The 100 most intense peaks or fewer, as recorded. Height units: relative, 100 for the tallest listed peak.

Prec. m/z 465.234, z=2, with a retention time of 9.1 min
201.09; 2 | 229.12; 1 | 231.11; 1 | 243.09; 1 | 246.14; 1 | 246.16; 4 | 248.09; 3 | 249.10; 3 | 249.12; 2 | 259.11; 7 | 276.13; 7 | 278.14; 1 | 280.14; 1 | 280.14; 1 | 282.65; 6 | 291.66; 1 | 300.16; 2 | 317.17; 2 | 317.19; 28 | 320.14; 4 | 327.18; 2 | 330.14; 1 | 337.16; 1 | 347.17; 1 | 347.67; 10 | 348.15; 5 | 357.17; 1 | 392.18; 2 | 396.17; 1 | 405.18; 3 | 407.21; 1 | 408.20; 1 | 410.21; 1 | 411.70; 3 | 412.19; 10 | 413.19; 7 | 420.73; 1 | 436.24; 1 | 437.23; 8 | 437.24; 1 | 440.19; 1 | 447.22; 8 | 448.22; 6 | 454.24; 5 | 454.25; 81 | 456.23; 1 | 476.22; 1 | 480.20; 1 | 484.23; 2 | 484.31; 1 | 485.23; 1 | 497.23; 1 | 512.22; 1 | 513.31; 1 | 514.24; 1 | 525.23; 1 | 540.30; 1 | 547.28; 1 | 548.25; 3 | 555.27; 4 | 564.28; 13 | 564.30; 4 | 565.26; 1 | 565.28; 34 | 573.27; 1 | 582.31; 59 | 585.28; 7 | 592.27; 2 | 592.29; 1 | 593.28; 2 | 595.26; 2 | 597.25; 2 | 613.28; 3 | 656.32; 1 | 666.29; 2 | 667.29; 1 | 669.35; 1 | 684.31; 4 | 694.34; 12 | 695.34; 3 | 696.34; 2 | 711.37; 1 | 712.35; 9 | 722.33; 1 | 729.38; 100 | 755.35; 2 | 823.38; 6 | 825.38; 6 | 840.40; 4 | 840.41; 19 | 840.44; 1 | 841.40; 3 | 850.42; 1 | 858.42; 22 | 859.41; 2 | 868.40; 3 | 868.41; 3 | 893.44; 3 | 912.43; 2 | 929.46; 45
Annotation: y2 = 246.16; y3 = 317.19; y4 = 454.25; y5 = 582.31; y5++ = 291.66; y6 = 729.38; y7 = 858.42; b2 = 201.09; b3 = 348.15; b4 = 476.22; b5 = 613.28; b6 = 684.31; b7 = 755.35; y3-NH3 = 300.16; y4-NH3 = 437.23; y5-NH3 = 565.28; y6-NH3 = 712.35; y7-H2O = 840.41; b3-H2O = 330.14; b5-H2O = 595.26; b6-H2O = 666.29; a4 = 448.22; a5 = 585.28; a6 = 656.32; precursor-H2O++ = 456.23; precursor = 929.46; FQ internal = 276.13; HAA internal = 280.14; QHA internal = 337.16; EFQ internal = 405.18; FQH internal = 413.19; FQHA internal = 484.23; b6-H2O isotope = 667.29
Match: AEFQHAAR, 99%
PTMs: none
Chemical formula: C40H60N14O12
Calculated mass: 928.4515 Da
Protein: Cytochrome cbb3 oxidase, subunit ccoQ (ccoQ, A0A0H3C7E7)
Residues: 39-46
Measured neutral mass: 928.453 Da
Order not shown by the fragments: none

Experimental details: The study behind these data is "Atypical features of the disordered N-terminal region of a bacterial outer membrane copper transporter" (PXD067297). Source species: Caulobacter vibrioides NA1000. The digesting enzyme was trypsin. Data were collected on timsTOF Pro.